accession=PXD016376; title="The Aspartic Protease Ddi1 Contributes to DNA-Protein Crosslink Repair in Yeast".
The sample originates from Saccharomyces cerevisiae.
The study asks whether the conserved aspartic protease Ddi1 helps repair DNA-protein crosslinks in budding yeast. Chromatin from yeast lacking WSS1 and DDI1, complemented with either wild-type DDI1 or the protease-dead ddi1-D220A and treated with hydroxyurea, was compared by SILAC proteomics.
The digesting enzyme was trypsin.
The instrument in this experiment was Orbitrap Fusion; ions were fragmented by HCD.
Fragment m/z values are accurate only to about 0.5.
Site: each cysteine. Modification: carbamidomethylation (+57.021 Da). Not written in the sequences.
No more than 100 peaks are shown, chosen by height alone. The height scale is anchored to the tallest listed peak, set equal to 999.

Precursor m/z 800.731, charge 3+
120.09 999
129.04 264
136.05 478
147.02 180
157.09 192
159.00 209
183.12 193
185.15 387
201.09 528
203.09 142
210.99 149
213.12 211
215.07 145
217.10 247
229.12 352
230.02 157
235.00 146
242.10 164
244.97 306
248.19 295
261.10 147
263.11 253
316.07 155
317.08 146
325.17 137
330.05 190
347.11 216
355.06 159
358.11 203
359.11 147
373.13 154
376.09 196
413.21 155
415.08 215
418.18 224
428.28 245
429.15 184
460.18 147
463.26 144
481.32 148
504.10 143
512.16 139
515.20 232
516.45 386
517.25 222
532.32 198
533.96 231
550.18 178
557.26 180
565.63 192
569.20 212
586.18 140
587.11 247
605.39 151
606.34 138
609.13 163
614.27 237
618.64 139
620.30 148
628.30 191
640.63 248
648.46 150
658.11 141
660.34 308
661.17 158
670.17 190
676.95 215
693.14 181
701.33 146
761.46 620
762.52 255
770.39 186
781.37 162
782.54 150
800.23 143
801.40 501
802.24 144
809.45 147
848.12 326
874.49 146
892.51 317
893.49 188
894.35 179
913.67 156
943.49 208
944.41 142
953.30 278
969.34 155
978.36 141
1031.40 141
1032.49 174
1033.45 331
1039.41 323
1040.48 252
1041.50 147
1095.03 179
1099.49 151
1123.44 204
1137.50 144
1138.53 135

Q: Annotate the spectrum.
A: 147.02 y_1 +K, 248.19 y_2 +T, 418.18 y_4 +AV, 532.32 y_5 +N, 660.34 y_6 +Q, 761.46 y_7 +T, 892.51 y_8 +M, 1039.41 y_9 +F, 628.30 y_11++ +TD, 229.12 b_2 +EV, 376.09 b_3 +F, 605.39 b_6 +ASA, 1032.49 b_10, 874.49 y_8-H2O, 1137.50 y_10-NH3, 943.49 b_9-H2O, 201.09 a_2, 120.09 F immonium, 661.17 y_6 13C, 762.52 y_7 13C, 893.49 y_8 13C, 1040.48 y_9 13C

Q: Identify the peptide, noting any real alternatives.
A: EVFASADQLAITDFMTQNAVTK
Match probability: 0.99
Other possibilities: -

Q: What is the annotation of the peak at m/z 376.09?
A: Identity of m/z 376.09: b_3 - the first 3 residues (EVF), charge 1+.

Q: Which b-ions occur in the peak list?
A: b2, b3, b6 and b10.

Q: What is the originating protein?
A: SED5-binding protein 2 (SFB2, P53953), residues 597 to 618.